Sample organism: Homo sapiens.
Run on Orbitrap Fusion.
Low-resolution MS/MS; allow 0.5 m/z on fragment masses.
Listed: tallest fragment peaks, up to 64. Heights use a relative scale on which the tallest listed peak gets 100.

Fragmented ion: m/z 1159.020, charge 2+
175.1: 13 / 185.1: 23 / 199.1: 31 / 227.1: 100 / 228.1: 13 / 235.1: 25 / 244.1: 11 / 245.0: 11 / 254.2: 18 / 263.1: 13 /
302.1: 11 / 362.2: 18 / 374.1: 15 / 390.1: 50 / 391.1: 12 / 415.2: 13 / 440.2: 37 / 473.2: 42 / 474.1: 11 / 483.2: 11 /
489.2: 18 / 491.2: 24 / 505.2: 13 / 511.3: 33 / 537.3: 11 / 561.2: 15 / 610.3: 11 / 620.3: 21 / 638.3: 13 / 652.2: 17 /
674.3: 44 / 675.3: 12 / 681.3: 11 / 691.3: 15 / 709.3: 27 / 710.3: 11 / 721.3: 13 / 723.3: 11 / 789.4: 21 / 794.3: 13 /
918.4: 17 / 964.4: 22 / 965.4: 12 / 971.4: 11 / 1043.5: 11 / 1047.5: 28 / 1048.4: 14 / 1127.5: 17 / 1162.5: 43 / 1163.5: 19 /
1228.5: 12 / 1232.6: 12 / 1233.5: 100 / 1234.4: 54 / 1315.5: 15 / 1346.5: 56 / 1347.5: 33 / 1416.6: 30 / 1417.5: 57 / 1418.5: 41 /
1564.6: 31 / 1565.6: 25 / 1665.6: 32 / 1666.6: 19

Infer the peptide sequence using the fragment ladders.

With a charge of 2+, the precursor at m/z 1159.020 amounts to 2316.025 Da as a neutral molecule.

The y-ion series, read from the C-terminus, with a start of 19.018 (water plus a proton):
y(n) 254.2: +235.2 = unidentified residues
y(n) 440.2: +186.0 = a gap, perhaps W, or A + D, or E + G, or S + V
y(n) 511.3: +71.1 = A
y(n) 674.3: +163.0 = Y
y(n) 789.4: +115.1 = D
y(n) 918.4: +129.0 = E
y(n) 1047.5: +129.1 = E
y(n) 1162.5: +115.0 = D
y(n) 1233.5: +71.0 = A
y(n) 1346.5: +113.0 = L/I
y(n) 1417.5: +71.0 = A
y(n) 1564.6: +147.1 = F
y(n) 1665.6: +101.0 = T
What is left from the last y ion to MH+: 651.4 = unidentified residues

b series, N-terminal residue first, counted from a proton (1.007):
b2 263.1: +262.1 = a gap, perhaps D + F, or D + M(+15.99), or M + M, or V + Y
b4 489.2: +226.1 = a gap, perhaps E + P, or L/I + L/I
b5 652.2: +163.0 = Y
b(n) 971.4: +319.2 = a gap, perhaps R + Y

These singly charged ions give only part of the sequence: [262.1 Da][226.1 Da]YTFALADEEDYA[186.0 Da][235.2 Da]. Mass does not tell L from I, so L stands for either.

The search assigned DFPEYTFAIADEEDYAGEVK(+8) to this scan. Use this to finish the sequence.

262.1 = DF (calculated 262.095)
226.1 = PE (calculated 226.095)
186.0 = GE (calculated 186.064)
235.2 = VK(+8) (calculated 235.178)
Peptide mass: 2316.020 Da (calculated).

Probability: 0.99
Peaks accounted for:
| m/z | ion |
|---|---|
| 254.2 | y2 +VK(+8) |
| 440.2 | y4 +GE |
| 511.3 | y5 +A |
| 674.3 | y6 +Y |
| 789.4 | y7 +D |
| 918.4 | y8 +E |
| 1047.5 | y9 +E |
| 1162.5 | y10 +D |
| 1233.5 | y11 +A |
| 1346.5 | y12 +I |
| 1417.5 | y13 +A |
| 709.3 | y13++ |
| 1564.6 | y14 +F |
| 1665.6 | y15 +T |
| 263.1 | b2 +DF |
| 489.2 | b4 +PE |
| 652.2 | b5 +Y |
| 971.4 | b8 +TFA |
| 235.1 | a2 |
| 675.3 | y6 13C |
| 1048.4 | y9 13C |
| 1163.5 | y10 13C |
| 1234.4 | y11 13C |
| 1347.5 | y12 13C |
| 1418.5 | y13 13C |
| 1565.6 | y14 13C |
| 1666.6 | y15 13C |